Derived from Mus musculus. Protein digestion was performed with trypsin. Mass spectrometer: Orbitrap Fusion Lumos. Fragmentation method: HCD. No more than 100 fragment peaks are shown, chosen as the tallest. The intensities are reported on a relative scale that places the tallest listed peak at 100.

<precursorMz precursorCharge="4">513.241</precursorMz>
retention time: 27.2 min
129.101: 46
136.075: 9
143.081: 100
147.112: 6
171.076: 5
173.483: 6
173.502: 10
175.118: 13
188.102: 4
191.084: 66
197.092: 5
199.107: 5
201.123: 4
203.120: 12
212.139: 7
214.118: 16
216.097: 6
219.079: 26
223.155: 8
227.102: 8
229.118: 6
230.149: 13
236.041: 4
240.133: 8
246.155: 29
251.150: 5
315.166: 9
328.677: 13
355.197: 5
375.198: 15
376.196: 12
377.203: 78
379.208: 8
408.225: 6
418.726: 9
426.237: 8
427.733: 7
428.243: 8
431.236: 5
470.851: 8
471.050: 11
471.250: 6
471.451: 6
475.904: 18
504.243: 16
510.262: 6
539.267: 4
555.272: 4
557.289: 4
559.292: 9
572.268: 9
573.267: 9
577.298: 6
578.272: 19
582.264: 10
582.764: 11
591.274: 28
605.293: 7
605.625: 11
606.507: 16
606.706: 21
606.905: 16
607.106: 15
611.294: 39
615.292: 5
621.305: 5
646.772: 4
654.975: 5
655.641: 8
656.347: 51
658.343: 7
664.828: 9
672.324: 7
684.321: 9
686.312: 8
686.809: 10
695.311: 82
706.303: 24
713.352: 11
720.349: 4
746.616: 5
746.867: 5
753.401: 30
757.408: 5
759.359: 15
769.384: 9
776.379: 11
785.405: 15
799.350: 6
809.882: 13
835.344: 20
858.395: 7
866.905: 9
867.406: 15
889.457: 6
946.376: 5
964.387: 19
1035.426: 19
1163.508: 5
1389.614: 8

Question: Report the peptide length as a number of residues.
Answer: It contains 18 residues.

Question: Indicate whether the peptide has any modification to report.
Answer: None.

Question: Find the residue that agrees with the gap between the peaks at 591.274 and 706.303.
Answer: Measured gap 115.029 versus residue mass 115.027: a match to aspartate (D).

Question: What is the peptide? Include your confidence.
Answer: SMVNTKPEKAEEDSEEAR
Confidence in the match: near certain, 99%

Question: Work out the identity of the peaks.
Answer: 175.118 is y1; 188.102 is y3++; 191.084 is a2; 219.079 is b2; 246.155 is y2; 315.166 is int(VNT); 355.197 is int(KPE); 375.198 is y3; 426.237 is int(PEKA); 504.243 is y4; 573.267 is y5-H2O; 578.272 is y15+++; 582.264 is y10++; 582.764 is y10++ iso1; 591.274 is y5; 611.294 is y16+++; 654.975 is y17+++; 684.321 is int(PEKAEE); 686.312 is y12-H2O++; 686.809 is y12-H2O++ iso1; 695.311 is y12++; 706.303 is y6; 759.359 is y13++; 809.882 is y14++; 835.344 is y7; 858.395 is y15-NH3++; 866.905 is y15++; 867.406 is y15++ iso1; 946.376 is y8-H2O; 964.387 is y8; 1035.426 is y9; 1163.508 is y10; 1389.614 is y12
Likely also present: VEEKEGIPPQQQR, 3+, precursor 513.27. Ions: 229.118 is b2; 431.236 is y3; 559.292 is y4; 656.347 is y5; 672.324 is b6; 753.401 is y6; 785.405 is b7